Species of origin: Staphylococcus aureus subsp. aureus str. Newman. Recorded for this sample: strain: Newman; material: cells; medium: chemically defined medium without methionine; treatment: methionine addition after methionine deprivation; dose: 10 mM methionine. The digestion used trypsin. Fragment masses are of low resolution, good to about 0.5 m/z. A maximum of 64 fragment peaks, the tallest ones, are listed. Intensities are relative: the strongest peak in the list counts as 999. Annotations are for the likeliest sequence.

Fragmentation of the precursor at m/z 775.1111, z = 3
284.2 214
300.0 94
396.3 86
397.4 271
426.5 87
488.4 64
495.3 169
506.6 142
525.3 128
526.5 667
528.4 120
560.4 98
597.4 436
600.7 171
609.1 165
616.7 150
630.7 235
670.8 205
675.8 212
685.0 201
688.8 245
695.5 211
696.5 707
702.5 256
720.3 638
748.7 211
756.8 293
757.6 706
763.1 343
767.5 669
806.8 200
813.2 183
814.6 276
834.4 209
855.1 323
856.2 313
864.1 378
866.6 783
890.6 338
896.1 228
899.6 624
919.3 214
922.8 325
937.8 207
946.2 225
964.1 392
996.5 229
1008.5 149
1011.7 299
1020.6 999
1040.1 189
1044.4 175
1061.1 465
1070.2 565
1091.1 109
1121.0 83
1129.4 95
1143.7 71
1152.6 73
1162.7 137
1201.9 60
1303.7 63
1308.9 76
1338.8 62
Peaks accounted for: y2 +VR(+10) 284.2, y3 +L 397.4, y4 +E 526.5, y5 +A 597.4, y6 +V 696.5, y7 +A 767.5, y8 +V 866.6, b11 1143.7, b17++ 814.6, b18++ +V 864.1, b19++ +A 899.6, b20++ +E 964.1, b21++ +L 1020.6, b22++ +V 1070.2, y12-H2O 1162.7, b6-H2O 560.4, b14-H2O++ 685.0, b18-H2O++ 855.1, b19-H2O++ 890.6, b21-H2O++ 1011.7, b22-H2O++ 1061.1
Potential peptides:
* K(+8)VLSAAAMTYVAATAVAVAELVR(+10): 99%
Formula: C91[13C]12H177N21[15N]6O30S
Mass error: +0.6 ppm
Intensity explained: 51%
Cleavages seen: 9 of 22
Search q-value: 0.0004
From protein: Zinc metallopeptidase (NWMN_1371, A0A0H3K868)
Residues: 204-226
Order not shown by the fragments: K1-V11, A12-A15